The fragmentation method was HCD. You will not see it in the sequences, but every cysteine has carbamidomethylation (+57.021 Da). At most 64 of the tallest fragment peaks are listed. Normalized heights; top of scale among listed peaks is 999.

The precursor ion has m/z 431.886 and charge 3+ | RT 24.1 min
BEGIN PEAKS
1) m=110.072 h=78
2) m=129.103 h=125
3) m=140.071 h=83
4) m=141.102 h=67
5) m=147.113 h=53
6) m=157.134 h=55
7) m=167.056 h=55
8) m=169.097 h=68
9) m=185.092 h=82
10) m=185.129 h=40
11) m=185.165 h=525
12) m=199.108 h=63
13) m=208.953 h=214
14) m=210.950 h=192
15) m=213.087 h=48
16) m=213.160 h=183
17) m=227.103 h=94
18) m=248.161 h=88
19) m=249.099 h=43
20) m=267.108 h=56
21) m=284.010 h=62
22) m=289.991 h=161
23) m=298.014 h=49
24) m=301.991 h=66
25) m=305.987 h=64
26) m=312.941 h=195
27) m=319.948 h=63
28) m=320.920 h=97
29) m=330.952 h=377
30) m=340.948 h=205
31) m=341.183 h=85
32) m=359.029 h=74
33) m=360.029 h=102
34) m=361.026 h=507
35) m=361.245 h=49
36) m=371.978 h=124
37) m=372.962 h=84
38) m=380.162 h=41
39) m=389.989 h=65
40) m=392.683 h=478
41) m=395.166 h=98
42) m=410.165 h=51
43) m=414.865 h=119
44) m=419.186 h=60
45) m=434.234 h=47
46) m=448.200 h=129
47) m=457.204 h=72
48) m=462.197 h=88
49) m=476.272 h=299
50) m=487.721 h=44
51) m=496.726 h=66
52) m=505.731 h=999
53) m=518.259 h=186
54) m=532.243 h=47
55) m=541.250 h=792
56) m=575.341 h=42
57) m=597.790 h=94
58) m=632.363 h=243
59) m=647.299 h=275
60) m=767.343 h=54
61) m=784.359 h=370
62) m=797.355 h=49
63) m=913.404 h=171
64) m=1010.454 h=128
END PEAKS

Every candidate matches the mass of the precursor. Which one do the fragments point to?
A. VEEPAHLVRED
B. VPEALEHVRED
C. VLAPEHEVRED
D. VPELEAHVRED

Choose C, VLAPEHEVRED.

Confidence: high
Ion assignments: y3 +RED (419.186), y4 +V (518.259), y5 +E (647.299), y6 +H (784.359), y6^2+ (392.683), y7 +E (913.404), y7^2+ (457.204), y8 +P (1010.454), y8^2+ (505.731), y9^2+ +A (541.250), y10^2+ +L (597.790), b2 +VL (213.160), y7-18^2+ (448.200), y8-18^2+ (496.726), y9-18^2+ (532.243), a2 (185.165), internal AP-28 (141.102), internal LA-28 (157.134), internal AP (169.097), internal LA (185.129), internal PE-28 (199.108), internal PE (227.103), internal EH-18 (249.099), internal EH (267.108), imm. H (110.072)